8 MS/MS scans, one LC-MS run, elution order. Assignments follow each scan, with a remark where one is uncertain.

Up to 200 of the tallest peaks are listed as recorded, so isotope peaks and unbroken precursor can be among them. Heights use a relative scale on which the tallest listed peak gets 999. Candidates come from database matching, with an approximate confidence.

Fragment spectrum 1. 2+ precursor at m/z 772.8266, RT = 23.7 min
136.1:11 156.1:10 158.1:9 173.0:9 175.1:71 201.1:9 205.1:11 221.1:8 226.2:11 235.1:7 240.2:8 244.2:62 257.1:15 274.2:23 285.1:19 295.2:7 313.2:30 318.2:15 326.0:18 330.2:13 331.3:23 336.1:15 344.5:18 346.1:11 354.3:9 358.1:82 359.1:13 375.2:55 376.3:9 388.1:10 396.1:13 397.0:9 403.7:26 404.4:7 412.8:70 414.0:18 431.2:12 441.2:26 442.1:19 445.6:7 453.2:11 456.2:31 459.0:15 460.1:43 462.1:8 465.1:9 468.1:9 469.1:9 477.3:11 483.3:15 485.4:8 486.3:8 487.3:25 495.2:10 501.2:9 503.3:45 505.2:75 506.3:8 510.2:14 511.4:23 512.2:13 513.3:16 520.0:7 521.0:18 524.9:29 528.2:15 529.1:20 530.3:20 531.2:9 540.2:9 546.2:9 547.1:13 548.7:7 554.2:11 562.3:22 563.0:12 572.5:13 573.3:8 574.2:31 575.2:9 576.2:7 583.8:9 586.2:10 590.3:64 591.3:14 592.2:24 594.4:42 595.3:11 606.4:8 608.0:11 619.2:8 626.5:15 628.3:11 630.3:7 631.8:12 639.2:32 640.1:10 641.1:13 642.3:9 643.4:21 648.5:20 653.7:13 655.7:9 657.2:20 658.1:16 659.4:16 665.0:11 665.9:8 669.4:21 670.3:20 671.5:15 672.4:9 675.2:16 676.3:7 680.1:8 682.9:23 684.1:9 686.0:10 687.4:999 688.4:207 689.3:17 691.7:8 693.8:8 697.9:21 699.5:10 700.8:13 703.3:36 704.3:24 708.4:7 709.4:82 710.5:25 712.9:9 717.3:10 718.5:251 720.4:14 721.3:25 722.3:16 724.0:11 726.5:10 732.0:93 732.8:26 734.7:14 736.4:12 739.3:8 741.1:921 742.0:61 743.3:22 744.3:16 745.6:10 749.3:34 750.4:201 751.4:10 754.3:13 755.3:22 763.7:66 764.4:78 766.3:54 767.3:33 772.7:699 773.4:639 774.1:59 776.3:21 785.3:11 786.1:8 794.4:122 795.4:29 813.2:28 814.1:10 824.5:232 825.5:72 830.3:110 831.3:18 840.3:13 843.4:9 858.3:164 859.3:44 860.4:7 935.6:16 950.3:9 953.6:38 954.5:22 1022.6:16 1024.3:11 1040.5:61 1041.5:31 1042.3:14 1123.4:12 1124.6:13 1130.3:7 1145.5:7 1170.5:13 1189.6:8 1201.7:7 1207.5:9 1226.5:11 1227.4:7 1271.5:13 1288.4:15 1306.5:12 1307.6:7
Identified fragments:
687.4 → y6
824.5 → y7
688.4 → y6 13C
858.3 → b6
830.3 → a6
358.1 → b2
505.2 → b3
825.5 → y7 13C
175.1 → y1
412.8 → y7^2
590.3 → y5
1040.5 → y9
375.2 → y3
503.3 → y4
859.3 → b6 13C
594.4 → y10^2
953.6 → y8
703.3 → b5-H2O
1041.5 → y9 13C
574.2 → b4-H2O
721.3 → b5
592.2 → b4
274.2 → y2
954.5 → y8 13C
669.4 → y6-H2O
591.3 → y5 13C
359.1 → b2 13C
376.3 → y3 13C
575.2 → b4-H2O 13C
506.3 → b3 13C
Candidate: C(nem)EM(ox)SEHPSQTVR (0.99)

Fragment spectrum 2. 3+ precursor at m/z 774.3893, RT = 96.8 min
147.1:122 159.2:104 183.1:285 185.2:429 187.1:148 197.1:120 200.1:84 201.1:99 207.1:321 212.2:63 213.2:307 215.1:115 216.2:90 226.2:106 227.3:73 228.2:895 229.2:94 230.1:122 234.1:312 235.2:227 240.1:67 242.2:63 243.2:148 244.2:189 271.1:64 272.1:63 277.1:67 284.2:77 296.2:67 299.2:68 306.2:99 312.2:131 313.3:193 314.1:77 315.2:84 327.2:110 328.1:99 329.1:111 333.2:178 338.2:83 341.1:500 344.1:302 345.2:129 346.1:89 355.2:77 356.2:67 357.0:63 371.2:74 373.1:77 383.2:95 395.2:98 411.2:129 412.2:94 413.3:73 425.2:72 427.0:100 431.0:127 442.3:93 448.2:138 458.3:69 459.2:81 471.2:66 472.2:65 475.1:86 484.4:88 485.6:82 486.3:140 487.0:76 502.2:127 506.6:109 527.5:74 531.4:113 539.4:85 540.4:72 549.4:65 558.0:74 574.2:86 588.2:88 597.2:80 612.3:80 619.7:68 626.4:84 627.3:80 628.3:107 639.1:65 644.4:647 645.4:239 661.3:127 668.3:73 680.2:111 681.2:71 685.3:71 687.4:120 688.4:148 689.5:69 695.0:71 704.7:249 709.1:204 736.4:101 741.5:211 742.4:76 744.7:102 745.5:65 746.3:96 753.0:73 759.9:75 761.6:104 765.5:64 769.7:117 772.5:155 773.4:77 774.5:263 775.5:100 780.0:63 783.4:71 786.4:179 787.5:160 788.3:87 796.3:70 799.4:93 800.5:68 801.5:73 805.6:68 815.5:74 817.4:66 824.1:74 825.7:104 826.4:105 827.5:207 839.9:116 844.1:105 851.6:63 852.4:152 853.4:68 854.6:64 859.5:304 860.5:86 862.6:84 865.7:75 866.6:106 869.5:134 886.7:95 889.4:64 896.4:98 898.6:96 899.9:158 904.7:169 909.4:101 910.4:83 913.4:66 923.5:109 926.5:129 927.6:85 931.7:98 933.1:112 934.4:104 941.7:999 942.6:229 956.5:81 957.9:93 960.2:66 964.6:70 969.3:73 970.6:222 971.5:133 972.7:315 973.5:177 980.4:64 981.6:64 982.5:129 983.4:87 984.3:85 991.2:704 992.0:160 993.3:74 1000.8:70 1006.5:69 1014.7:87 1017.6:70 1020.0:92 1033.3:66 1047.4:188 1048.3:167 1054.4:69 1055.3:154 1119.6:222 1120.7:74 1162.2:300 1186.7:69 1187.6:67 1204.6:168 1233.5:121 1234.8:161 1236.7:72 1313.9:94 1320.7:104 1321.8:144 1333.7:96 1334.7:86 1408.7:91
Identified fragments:
941.7 → y16^2
228.2 → b3
991.2 → y17^2
644.4 → y6
341.1 → b4
972.7 → y9
234.1 → y2
859.5 → y8
704.7 → y13^2
645.4 → y6 13C
1119.6 → y10
827.5 → y15^2
313.3 → a4
333.2 → y3
973.5 → y9 13C
448.2 → y4
147.1 → y1
1320.7 → y12
896.4 → b8-H2O
860.5 → y8 13C
315.2 → y3-H2O
200.1 → a3
1120.7 → y10 13C
668.3 → b6
783.4 → b7
765.5 → b7-H2O
Candidate: GAVLVC(nem)DMSSNFLSKPVDVSK (0.99)

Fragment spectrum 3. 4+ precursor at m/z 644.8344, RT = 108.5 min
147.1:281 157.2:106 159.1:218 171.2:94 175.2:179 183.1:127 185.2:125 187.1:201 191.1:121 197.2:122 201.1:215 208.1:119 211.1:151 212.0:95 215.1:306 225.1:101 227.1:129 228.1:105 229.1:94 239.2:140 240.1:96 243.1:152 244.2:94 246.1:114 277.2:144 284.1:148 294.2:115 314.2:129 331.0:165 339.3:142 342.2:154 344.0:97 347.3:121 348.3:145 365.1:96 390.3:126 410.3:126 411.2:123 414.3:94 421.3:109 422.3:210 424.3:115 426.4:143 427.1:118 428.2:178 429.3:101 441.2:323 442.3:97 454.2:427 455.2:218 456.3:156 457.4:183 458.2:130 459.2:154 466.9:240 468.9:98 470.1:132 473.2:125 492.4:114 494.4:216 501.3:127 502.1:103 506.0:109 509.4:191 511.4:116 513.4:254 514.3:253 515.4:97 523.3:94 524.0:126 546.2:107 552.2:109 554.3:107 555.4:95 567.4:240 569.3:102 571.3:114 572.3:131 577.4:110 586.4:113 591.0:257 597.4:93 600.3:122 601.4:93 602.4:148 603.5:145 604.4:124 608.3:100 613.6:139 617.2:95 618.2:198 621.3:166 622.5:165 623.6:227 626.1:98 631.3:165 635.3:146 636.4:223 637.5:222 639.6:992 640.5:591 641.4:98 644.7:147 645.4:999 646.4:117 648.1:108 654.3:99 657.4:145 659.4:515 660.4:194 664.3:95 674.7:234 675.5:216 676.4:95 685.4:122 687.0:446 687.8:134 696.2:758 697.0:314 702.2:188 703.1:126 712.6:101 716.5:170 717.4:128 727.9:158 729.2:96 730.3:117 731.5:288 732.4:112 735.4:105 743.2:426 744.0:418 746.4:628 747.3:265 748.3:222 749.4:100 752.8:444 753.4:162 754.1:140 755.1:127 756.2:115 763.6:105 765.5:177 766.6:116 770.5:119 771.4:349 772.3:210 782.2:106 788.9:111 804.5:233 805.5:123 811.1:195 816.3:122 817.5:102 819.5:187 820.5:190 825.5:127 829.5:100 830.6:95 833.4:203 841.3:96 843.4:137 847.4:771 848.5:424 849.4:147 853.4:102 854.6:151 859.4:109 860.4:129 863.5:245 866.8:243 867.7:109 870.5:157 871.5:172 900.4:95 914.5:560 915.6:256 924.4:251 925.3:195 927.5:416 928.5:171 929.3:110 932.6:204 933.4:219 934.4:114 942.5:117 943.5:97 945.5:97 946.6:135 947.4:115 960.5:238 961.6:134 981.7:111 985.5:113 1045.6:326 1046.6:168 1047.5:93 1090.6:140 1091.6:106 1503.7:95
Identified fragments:
847.4 → y8
746.4 → y7
914.5 → b8-H2O
659.4 → y6
752.8 → b12^2
848.5 → y8 13C
1045.6 → b9
747.3 → y7 13C
915.6 → b8-H2O 13C
960.5 → y9
804.5 → b7
932.6 → b8
660.4 → y6 13C
175.2 → y1
1046.6 → b9 13C
211.1 → b2
602.4 → y5
961.6 → y9 13C
473.2 → y4
805.5 → b7 13C
246.1 → y2
1503.7 → b12
Candidate: IPQSHIQQIC(nem)ETILTSGENLAR (0.99)

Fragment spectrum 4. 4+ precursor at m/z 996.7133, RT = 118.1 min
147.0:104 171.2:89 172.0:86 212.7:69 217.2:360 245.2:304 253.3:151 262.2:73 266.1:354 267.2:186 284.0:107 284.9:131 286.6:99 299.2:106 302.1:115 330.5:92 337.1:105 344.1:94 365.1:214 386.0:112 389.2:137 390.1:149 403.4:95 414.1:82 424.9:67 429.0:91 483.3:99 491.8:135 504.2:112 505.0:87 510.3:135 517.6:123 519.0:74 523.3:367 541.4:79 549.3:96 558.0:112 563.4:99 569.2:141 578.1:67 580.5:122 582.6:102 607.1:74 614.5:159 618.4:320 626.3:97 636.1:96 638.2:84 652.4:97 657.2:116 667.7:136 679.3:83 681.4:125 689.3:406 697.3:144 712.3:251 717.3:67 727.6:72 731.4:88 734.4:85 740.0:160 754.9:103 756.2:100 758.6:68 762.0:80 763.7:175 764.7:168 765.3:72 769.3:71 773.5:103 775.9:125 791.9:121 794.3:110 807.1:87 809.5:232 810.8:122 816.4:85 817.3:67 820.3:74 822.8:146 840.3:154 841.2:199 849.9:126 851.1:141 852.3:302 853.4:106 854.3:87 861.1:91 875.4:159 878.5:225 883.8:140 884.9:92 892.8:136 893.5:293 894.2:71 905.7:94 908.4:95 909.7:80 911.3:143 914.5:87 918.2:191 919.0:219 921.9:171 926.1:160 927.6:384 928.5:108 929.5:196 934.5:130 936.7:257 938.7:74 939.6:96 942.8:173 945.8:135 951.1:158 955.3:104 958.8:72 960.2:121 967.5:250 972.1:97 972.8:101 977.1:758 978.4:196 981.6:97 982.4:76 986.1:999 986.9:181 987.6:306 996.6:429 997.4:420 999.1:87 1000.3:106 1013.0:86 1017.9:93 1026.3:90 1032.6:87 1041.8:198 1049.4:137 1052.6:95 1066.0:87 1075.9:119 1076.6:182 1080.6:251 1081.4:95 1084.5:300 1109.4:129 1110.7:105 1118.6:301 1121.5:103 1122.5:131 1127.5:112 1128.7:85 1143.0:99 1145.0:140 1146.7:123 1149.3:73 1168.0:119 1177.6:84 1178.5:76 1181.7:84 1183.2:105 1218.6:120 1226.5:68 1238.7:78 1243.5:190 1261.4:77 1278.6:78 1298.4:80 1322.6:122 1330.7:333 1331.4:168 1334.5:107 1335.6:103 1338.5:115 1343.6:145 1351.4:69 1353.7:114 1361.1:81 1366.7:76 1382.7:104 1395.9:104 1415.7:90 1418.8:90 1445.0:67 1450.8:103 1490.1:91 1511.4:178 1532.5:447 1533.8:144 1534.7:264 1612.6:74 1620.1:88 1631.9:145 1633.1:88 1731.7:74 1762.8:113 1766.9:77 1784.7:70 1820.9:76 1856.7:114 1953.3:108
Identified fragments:
986.1 → b17^2
977.1 → b17-H2O^2
1532.5 → y12
689.3 → y5
1330.7 → y10
852.3 → y6
1118.6 → b20-H2O^2
1084.5 → b19^2
936.7 → b16^2
1080.6 → y8
1243.5 → y9
1631.9 → y13
510.3 → b4
1109.4 → b9
1127.5 → b20^2
504.2 → y3
853.4 → y6 13C
147.0 → y1
1081.4 → y8 13C
679.3 → b6-NH3
909.7 → y15^2
1766.9 → b15-H2O
607.1 → b5-H2O
1784.7 → b15
Candidate: DHEKDAFEHIVTQFSSVPVSVVSDSYDIYNAC(nem)EK (0.99)

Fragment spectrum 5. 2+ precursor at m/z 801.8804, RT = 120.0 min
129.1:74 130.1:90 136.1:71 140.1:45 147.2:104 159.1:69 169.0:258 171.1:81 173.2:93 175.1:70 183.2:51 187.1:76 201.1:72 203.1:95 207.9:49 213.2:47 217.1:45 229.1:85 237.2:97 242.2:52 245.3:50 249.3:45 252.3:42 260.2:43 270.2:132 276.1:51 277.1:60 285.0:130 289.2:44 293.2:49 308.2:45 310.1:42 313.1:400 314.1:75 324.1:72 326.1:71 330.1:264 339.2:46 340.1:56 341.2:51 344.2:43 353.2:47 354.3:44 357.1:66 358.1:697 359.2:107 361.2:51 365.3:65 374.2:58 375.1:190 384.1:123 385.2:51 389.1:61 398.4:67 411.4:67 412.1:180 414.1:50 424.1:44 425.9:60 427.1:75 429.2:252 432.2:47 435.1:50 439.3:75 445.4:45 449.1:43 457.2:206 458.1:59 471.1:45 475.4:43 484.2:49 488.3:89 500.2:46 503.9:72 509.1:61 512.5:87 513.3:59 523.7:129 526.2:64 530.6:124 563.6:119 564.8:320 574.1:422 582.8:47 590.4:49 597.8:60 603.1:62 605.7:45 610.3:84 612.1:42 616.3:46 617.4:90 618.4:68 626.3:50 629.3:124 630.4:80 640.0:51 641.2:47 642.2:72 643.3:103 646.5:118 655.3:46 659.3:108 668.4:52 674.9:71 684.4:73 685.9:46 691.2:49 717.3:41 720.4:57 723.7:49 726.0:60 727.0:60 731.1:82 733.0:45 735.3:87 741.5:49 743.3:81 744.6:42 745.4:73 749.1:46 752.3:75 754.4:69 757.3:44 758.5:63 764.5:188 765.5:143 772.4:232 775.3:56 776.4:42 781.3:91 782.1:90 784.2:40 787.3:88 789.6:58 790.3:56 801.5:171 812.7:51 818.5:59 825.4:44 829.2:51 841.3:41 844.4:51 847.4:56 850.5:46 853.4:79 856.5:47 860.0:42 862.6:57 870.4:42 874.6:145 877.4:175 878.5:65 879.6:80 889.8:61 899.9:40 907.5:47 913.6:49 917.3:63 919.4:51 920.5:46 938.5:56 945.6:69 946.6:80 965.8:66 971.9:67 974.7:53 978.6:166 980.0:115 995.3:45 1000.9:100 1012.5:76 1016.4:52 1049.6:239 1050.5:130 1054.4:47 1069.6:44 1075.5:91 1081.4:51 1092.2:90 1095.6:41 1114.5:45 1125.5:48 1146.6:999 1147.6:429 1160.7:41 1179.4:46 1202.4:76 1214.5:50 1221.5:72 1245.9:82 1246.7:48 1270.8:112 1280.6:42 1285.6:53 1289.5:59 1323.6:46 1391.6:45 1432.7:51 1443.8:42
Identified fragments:
1146.6 → y9
358.1 → b2
1147.6 → y9 13C
574.1 → y9^2
564.8 → y9-H2O^2
330.1 → a2
429.2 → a3
1049.6 → y8
457.2 → b3
375.1 → y2
764.5 → y5
877.4 → y6
978.6 → y7
1050.5 → y8 13C
359.2 → b2 13C
147.2 → y1
617.4 → y4
130.1 → y1-NH3
488.3 → y3
129.1 → y1-H2O
201.1 → a1
357.1 → y2-H2O
878.5 → y6 13C
526.2 → a4
458.1 → b3 13C
340.1 → b2-H2O
Candidate: C(nem)EVPATLFEIC(nem)K (0.99)

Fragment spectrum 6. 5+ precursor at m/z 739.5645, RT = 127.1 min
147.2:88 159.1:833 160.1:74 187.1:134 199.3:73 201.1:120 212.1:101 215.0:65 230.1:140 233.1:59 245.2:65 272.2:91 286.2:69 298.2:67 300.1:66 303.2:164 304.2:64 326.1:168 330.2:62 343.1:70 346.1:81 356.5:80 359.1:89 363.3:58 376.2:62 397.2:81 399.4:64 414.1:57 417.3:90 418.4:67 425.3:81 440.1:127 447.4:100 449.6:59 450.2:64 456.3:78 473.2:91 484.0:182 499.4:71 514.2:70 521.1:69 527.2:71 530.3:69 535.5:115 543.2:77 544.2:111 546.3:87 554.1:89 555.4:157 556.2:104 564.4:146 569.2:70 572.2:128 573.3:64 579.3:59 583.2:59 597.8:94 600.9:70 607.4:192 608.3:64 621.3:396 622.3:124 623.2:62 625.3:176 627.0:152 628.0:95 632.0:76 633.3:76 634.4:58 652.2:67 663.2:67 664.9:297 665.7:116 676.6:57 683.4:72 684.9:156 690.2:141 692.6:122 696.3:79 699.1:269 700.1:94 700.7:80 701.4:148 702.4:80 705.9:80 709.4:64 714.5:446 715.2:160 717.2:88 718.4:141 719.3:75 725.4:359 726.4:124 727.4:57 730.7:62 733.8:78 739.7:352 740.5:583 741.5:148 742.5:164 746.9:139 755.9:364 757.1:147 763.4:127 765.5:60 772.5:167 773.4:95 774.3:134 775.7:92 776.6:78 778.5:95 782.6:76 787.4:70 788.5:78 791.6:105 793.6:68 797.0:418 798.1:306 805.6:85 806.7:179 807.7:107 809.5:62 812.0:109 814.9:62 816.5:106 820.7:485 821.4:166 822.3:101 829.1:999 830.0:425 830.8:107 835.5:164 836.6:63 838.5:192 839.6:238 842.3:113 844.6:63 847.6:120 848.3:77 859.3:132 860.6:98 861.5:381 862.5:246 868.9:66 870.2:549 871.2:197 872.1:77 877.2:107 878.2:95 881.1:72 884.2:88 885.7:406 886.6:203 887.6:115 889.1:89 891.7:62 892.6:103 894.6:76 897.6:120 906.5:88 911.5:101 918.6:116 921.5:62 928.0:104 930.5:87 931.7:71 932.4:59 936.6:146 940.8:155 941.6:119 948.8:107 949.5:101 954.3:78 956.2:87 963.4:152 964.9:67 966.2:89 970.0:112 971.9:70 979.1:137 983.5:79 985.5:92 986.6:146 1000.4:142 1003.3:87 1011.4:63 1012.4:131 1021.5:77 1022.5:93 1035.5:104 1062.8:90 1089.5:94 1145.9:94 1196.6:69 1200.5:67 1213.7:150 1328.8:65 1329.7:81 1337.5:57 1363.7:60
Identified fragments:
829.1 → y13^2
159.1 → immonium W
870.2 → b15^2
714.5 → y11^2
885.7 → y14^2
755.9 → b13^2
725.4 → y6
699.1 → b12^2
838.5 → y7
303.2 → y2
555.4 → y4
1213.7 → y9
701.4 → b6
572.2 → b5
726.4 → y6 13C
897.6 → b8
985.5 → y8
473.2 → b4
359.1 → b3
147.2 → y1
702.4 → b6 13C
245.2 → b2
1328.8 → y10
573.3 → b5 13C
Candidate: FPNNVEPVTNHFITQWLNDVDC(nem)FLGLHDRK (0.99)

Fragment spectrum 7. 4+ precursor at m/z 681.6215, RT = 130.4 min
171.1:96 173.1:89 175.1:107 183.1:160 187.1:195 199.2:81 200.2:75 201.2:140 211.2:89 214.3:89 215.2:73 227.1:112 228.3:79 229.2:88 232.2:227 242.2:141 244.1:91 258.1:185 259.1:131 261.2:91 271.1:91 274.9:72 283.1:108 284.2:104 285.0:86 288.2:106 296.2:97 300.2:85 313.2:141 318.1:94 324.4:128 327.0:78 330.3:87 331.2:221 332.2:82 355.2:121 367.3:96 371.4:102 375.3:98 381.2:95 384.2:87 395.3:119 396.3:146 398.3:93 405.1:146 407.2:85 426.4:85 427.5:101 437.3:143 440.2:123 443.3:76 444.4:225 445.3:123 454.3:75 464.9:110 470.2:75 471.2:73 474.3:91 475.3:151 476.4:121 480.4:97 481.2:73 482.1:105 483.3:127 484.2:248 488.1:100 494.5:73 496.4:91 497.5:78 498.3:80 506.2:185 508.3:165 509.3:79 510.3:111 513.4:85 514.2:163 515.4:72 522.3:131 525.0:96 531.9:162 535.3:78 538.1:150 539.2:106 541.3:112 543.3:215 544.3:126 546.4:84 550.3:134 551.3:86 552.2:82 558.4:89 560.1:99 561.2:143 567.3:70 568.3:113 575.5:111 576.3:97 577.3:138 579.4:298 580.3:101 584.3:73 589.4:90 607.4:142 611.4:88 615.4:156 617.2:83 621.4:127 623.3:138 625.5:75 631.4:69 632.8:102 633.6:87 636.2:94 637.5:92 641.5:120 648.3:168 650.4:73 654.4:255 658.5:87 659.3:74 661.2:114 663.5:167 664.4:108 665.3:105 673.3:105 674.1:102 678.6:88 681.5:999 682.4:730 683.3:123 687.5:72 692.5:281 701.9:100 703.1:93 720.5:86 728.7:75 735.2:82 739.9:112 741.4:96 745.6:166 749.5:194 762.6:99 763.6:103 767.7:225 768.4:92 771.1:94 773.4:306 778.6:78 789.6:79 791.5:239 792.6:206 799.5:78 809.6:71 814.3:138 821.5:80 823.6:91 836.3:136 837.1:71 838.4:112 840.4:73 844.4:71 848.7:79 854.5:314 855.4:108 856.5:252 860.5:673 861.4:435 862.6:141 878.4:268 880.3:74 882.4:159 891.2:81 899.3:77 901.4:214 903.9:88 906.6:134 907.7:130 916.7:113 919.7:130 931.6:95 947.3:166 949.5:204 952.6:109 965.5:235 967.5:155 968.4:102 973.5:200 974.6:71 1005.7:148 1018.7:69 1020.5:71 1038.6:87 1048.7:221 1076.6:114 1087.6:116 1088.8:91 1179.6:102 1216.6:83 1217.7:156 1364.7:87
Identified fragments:
860.5 → y8
861.4 → y8 13C
773.4 → y7
579.4 → b6
692.5 → b7
791.5 → b8
232.2 → y2
767.7 → y14^2
444.4 → y4
331.2 → y3
1048.7 → b11
543.3 → y5
973.5 → y9
508.3 → b5
313.2 → y3-H2O
919.7 → b10
395.3 → b4
1087.6 → y10
838.4 → y16^2
175.1 → y1
580.3 → b6 13C
931.6 → y18^2
1088.8 → y10 13C
658.5 → y6
1216.6 → y11
974.6 → y9 13C
Candidate: APILLALVAGEAAGIM(ox)ENISDDVIVGR (0.99)

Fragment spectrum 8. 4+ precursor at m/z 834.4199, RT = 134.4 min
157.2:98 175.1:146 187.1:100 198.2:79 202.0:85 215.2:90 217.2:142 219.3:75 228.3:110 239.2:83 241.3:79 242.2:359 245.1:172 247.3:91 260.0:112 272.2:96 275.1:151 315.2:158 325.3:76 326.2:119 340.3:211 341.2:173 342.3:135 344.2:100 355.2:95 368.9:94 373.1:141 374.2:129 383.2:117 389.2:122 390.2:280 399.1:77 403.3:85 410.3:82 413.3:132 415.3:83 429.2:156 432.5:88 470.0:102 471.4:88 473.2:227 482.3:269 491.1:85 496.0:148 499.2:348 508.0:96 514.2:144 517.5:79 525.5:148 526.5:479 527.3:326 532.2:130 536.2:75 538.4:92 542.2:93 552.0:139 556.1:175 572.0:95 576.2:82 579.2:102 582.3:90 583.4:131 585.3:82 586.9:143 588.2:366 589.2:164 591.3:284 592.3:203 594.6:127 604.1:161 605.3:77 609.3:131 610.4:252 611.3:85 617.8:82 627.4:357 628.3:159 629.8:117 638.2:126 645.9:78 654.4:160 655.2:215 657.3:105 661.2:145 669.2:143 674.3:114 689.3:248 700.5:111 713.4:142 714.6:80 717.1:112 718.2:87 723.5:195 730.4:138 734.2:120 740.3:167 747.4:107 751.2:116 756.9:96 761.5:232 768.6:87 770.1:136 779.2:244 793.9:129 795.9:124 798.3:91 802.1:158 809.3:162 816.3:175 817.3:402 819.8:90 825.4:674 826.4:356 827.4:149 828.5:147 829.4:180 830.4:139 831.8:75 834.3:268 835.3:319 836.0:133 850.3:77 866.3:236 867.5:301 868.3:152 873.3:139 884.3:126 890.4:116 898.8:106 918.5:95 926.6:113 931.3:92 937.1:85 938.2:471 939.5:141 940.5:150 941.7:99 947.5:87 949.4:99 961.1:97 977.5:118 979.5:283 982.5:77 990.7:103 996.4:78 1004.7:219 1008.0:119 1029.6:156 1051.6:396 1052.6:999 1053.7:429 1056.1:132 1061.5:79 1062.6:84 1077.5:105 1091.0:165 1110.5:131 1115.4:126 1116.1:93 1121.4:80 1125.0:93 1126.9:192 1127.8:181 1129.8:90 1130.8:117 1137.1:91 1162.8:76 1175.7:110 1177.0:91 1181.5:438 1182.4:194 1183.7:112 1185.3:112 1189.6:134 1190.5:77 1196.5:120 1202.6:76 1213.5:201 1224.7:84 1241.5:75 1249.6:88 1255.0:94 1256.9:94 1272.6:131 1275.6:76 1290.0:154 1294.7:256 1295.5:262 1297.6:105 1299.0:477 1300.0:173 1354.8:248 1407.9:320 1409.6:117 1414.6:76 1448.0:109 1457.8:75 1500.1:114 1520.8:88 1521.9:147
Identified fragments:
1052.6 → y9
825.4 → y7
938.2 → y8
1181.5 → y10
1053.7 → y9 13C
627.4 → b6
826.4 → y7 13C
1407.9 → y12
1294.7 → y11
1354.8 → y22^2
1004.7 → y17^2
1182.4 → y10 13C
740.3 → b7
654.4 → y5
628.3 → b6 13C
525.5 → y4
175.1 → y1
514.2 → b5
1520.8 → y13
Candidate: ALQSNIIPFC(nem)DEVMQLLLENLGNENVHR (0.50) / ALQSNILPFC(nem)DEVMQLLLENLGNENVHR (0.50)
Mass alone cannot separate the I and L versions.

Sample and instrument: The study's record names Homo sapiens and Mus musculus. The study asks whether disrupting selenocysteine metabolism upstream of GPX4 drives oxidative cell death, measuring protein S-cysteinylation. PSTK-knockout human HT-1080 cells and Txnrd1-knockout mouse Pfa1 cells were treated with or without buthionine sulfoximine to deplete glutathione, in the presence of liproxstatin-1, and cysteinylated, NEM-capped and unmodified cysteines were quantified in the same run. Conditions of this sample: extract: in-gel tryptic digest. Proteolysis was carried out with trypsin. MS instrument: Orbitrap Fusion Lumos | fragmentation: HCD. Fragment masses are of low resolution, good to about 0.5 m/z.